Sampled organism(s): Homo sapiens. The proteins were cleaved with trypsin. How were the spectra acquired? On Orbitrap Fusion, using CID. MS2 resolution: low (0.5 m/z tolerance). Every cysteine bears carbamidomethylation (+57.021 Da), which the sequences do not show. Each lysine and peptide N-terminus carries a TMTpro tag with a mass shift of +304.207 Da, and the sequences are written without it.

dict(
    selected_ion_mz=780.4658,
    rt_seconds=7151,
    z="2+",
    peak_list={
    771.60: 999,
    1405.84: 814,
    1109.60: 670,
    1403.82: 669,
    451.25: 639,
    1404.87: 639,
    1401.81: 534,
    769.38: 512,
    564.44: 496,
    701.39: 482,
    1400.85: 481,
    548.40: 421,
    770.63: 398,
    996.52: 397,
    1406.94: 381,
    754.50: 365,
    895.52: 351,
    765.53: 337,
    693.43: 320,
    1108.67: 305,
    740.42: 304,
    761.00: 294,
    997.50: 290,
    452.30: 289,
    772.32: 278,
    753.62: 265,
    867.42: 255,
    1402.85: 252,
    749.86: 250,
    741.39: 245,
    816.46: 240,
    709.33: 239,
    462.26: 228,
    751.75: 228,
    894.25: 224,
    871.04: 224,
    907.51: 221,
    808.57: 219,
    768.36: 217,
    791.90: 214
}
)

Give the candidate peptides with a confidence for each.
FSNTLELK
Probability correct: 99%
Also possible: none in contention

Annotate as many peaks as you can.
451.25 = y1, 452.30 = b1, 564.44 = y2, 693.43 = y3, 754.50 = b4, 771.60 = parent-H2O++, 867.42 = b5, 907.51 = y5, 996.52 = b6, 997.50 = b6 isotope, 1108.67 = y7, 1109.60 = b7

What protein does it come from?
Unconventional myosin-Ie (MYO1E, Q12965), residues 873 to 880.